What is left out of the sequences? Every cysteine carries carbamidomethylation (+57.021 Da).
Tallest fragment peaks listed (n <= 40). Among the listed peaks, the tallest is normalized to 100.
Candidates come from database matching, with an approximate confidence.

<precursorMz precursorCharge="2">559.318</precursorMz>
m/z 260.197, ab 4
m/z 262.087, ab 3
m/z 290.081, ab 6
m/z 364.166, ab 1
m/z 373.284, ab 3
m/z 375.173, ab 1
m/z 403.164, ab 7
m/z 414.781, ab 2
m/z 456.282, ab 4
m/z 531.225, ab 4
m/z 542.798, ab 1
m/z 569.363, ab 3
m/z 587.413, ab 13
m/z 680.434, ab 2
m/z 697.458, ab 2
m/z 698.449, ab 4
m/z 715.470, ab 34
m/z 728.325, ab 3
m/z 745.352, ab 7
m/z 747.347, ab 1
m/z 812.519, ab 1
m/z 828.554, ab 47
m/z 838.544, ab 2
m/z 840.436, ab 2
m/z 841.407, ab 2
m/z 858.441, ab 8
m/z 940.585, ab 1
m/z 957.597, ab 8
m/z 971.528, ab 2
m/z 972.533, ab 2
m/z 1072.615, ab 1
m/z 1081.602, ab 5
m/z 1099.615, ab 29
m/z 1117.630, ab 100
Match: CEIQK(hib)ILK (prob. 0.90)
Modified residues: hydroxyisobutyrylation on K5
Elemental formula: C49H88N12O15S
Calculated monoisotopic mass: 1116.6213 Da
Protein's organism: Mus musculus
Residues the ladder does not order: none
Ion assignments: 1117.630 [precursor]; 828.554 [y6]; 715.470 [y5]; 587.413 [y4]; 957.597 [y7]; 858.441 [b6]; 745.352 [b5]; 403.164 [b3]; 290.081 [b2]; 260.197 [y2]; 456.282 [internal-IQK(hib)]; 698.449 [y5-NH3]; 531.225 [b4]; 728.325 [b5-NH3]; 373.284 [y3]; 262.087 [a2]; 569.363 [internal-IQK(hib)I]; 841.407 [b6-NH3]; 840.436 [b6-H2O]; 414.781 [y6++]; 972.533 [b7 isotope]; 971.528 [b7]; 375.173 [a3]

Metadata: Species: Mus musculus. Sample details: material: kidney. The protease used was trypsin. The spectra were recorded on timsTOF Pro. Processing: isotope clusters collapsed and converted to charge 1; other peaks left as measured.